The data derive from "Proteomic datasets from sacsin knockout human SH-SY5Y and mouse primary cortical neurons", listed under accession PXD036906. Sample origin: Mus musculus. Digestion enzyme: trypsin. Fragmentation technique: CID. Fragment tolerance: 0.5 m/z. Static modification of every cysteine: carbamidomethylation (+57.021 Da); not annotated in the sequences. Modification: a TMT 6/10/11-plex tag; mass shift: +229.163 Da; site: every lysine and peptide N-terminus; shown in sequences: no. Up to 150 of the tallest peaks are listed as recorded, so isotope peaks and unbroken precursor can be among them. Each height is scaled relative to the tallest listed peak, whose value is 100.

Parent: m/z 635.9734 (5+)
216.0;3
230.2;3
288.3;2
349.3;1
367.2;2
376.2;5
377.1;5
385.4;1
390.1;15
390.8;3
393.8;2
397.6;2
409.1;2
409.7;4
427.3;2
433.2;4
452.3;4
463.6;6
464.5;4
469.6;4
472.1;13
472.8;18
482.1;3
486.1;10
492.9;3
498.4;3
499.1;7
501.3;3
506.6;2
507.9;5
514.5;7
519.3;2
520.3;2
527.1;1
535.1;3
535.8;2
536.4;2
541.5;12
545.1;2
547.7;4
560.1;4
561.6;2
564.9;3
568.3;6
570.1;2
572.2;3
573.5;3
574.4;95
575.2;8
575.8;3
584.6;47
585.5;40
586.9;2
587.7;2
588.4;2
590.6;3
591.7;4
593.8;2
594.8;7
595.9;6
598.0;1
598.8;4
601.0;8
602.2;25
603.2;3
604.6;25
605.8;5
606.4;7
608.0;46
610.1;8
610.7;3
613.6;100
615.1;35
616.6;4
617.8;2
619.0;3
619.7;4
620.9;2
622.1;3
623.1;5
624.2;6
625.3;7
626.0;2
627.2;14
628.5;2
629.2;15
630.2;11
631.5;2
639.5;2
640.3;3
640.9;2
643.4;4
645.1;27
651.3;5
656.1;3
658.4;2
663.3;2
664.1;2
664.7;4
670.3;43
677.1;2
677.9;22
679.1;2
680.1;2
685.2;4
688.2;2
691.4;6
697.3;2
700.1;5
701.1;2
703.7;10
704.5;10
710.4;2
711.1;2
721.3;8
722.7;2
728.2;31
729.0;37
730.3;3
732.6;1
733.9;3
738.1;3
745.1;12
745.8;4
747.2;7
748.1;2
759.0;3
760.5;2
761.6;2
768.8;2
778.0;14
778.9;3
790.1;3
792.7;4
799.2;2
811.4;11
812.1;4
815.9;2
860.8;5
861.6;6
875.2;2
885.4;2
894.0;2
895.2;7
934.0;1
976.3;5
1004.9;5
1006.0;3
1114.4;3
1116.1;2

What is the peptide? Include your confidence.
#1 SPRPTSAPAIAQSQVTEGPGAPIKK | 99%

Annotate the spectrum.
376.2 y1; 604.6 b10(2+); 613.6 y8(2+); 677.9 y9(2+); 703.7 b12(2+); 778.0 y11(2+); 811.4 b14(2+)

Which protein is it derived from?
Protein 4.1 (Epb41, P48193), residues 556 to 580.

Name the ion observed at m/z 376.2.
m/z 376.2 = y1; the last residue (K), charge 1+.